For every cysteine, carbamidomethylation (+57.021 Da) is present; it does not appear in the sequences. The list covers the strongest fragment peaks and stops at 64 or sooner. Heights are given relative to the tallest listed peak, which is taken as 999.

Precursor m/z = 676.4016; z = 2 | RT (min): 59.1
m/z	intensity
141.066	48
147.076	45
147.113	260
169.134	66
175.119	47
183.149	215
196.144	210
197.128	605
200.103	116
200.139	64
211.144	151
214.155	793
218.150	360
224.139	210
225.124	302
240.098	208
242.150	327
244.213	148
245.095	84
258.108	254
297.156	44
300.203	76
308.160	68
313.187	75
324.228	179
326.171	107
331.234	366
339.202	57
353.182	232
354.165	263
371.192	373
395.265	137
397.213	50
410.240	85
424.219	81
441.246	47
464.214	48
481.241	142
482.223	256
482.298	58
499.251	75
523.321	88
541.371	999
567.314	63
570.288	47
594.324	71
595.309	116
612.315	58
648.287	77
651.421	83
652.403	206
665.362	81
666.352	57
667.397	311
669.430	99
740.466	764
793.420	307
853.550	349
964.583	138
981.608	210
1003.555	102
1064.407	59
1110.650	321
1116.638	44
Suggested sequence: QLEQIAQPILAK
Certainty: 0.99
Monoisotopic mass: 1350.7871 Da; Precursor mass error: +1.1 ppm; Intensity explained: 82%; Bond coverage: 9 of 11; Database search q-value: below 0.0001; Taxon: Entamoeba histolytica
What each peak is: 147.113 = y1 | 183.149 = internal-PI-CO | 200.103 = internal-AQ | 200.139 = y2-H2O | 211.144 = internal-PI | 214.155 = a2 | 218.150 = y2 | 224.139 = b2-H2O | 225.124 = b2-NH3 | 240.098 = internal-EQ-H2O | 242.150 = b2 | 258.108 = internal-EQ | 297.156 = internal-AQP | 313.187 = internal-QIA | 324.228 = internal-PIL | 331.234 = y3 | 339.202 = internal-QPI | 353.182 = b3-H2O | 354.165 = b3-NH3 | 371.192 = b3 | 395.265 = internal-PILA | 410.240 = internal-IAQP | 441.246 = internal-QIAQ | 481.241 = b4-H2O | 482.223 = b4-NH3 | 499.251 = b4 | 541.371 = y5 | 594.324 = b5-H2O | 595.309 = b5-NH3 | 652.403 = y6-NH3 | 665.362 = b6-H2O | 666.352 = b6-NH3 | 667.397 = parent-H2O²⁺ | 669.430 = y6 | 740.466 = y7 | 793.420 = b7-H2O | 853.550 = y8 | 964.583 = y9-NH3 | 981.608 = y9 | 1003.555 = b9-H2O | 1110.650 = y10 | 1116.638 = b10-H2O

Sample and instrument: The sample is from Entamoeba histolytica HM-1:IMSS. DSP crosslinking, anti-HA agarose immunoprecipitation, HA-peptide elution; SP3 cleanup, reduction/alkylation, on-bead trypsin digestion; nanoLC C18 reverse-phase, Orbitrap Fusion Lumos DDA with HCD; Mascot/Scaffold search. Protease for the digest: trypsin. Instrument of acquisition: Orbitrap Fusion Lumos.